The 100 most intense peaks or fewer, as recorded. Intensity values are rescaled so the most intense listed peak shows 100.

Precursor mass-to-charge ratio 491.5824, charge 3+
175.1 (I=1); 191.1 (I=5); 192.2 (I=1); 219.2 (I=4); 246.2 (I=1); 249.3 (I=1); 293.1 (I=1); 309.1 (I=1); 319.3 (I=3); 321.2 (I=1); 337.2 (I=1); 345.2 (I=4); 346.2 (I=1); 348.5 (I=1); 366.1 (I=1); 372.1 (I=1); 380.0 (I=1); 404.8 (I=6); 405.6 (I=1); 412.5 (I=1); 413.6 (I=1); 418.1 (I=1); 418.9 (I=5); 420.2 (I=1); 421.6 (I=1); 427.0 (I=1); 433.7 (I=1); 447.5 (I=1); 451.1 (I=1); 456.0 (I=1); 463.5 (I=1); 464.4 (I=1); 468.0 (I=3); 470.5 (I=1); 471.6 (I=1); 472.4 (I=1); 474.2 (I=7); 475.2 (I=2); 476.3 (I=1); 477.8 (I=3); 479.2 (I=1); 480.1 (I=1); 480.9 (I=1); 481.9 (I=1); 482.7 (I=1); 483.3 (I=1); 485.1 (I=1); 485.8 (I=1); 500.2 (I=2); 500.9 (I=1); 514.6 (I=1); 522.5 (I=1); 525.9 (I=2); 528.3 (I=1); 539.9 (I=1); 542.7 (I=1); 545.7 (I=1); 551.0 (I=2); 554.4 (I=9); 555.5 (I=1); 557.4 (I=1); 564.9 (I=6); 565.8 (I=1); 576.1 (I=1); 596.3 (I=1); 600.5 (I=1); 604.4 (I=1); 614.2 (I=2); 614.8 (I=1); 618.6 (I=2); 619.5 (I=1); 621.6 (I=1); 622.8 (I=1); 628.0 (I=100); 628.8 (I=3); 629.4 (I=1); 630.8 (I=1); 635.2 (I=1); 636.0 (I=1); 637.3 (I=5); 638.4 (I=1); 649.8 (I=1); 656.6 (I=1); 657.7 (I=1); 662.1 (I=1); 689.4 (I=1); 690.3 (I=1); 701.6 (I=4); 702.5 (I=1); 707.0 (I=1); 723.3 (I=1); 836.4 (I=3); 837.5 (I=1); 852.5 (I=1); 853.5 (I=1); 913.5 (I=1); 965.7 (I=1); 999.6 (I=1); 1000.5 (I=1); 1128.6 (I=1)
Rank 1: not identified
Neutral mass: 1471.725 Da

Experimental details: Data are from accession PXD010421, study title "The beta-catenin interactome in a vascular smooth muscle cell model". The sample was taken from Rattus norvegicus. The proteins underwent trypsin digestion. Instrument used: LTQ Orbitrap Elite. Fragmentation used: CID. Low-resolution MS/MS; allow 0.5 m/z on fragment masses.